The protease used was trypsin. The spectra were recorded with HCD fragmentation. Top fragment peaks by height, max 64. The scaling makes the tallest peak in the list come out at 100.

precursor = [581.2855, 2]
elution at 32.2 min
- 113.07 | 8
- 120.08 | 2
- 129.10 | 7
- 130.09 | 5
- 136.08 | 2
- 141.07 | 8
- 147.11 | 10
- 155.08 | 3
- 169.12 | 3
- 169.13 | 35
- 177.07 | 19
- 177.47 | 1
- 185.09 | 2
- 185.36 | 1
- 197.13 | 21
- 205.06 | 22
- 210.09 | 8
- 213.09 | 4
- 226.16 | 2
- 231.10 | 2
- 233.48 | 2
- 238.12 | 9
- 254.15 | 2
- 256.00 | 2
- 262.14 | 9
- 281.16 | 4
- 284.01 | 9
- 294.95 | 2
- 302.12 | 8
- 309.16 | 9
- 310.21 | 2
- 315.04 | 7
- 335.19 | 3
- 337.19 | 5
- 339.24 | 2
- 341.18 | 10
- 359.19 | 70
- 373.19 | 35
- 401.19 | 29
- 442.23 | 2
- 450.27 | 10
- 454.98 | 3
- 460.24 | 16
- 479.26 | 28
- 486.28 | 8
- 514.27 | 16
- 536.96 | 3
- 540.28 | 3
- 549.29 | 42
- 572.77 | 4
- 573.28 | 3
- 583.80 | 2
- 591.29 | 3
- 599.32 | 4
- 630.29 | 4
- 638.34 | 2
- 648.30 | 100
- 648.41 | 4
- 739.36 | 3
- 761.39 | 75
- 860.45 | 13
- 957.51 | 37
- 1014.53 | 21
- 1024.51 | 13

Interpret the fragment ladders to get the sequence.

The precursor sits at m/z 581.2855 with charge 2+, so the neutral mass is 1160.556 Da.

y ions in order from the C-terminus, measured from water plus a proton (19.018):
y1 147.11: +128.09 = K
y2 262.14: +115.03 = D
y3 359.19: +97.05 = P
y4 460.24: +101.05 = T
y5 591.29: +131.05 = M
y6 648.30: +57.01 = G
y7 761.39: +113.09 = L/I
y8 860.45: +99.06 = V
y9 957.51: +97.06 = P
y10 1014.53: +57.02 = G
Difference between MH+ and the last y ion: 147.03 = M(+15.99)

The b ladder begins at 1.007 (a proton) and is read from the N-terminus:
b2 205.06: +204.05 = possibly G + M(+15.99) (order not shown)
b3 302.12: +97.06 = P
b4 401.19: +99.07 = V
b5 514.27: +113.08 = L/I

The peptide in the match is M[Oxidation]GPVIGMTPDK, at 1160.557 Da by calculation. These steps cannot tell L from I.

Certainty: 0.99
Fragment ions: 129.10: y1-H2O; 130.09: y1-NH3; 141.07: b2-CH4SO; 147.11: y1; 155.08: int. GP; 169.13: int. PV-CO; 177.07: a2; 185.09: int. PD-CO; 197.13: int. PV; 205.06: b2; 213.09: int. PD; 238.12: b3-CH4SO; 254.15: int. GPV; 262.14: y2; 302.12: b3; 310.21: int. PVI; 337.19: b4-CH4SO; 341.18: y3-H2O; 359.19: y3; 373.19: a4; 401.19: b4; 442.23: y4-H2O; 450.27: b5-CH4SO; 460.24: y4; 479.26: y9²⁺; 486.28: a5; 514.27: b5; 549.29: precursor-CH4SO²⁺; 572.77: precursor-NH3²⁺; 591.29: y5; 630.29: y6-H2O; 648.30: y6; 761.39: y7; 860.45: y8; 957.51: y9; 1014.53: y10